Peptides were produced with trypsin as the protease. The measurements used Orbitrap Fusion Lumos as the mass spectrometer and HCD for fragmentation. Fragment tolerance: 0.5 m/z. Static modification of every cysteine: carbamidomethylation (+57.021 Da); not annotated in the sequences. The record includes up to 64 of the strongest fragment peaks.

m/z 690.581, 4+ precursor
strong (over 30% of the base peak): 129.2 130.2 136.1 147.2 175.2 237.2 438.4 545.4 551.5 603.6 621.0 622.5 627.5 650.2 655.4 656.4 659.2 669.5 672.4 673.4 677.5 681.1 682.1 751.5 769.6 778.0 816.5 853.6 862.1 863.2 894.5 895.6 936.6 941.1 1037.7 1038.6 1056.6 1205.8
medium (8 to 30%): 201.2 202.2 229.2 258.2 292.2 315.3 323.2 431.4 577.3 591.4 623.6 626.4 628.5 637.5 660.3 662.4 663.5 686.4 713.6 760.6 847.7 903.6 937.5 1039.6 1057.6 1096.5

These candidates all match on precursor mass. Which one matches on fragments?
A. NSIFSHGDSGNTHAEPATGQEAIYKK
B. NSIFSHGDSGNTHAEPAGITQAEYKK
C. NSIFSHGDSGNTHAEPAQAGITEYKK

A
Totals of matched b and y ions: 20 for A, 16 for B and 17 for C.

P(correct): 0.99
Explained peaks:
mz,ion
129.2,y1-18
136.1,imm(Y)
147.2,y1
202.2,b2
258.2,y2-17
315.3,b3
438.4,y3
551.5,y4
603.6,y11^2
622.5,y5
623.6,y5 13C
686.4,b6
713.6,b14^2
751.5,y6
778.0,b15^2
862.1,b17^2
903.6,b18-18^2
936.6,y8
937.5,y8 13C
941.1,b19^2
1037.7,y9
1205.8,y11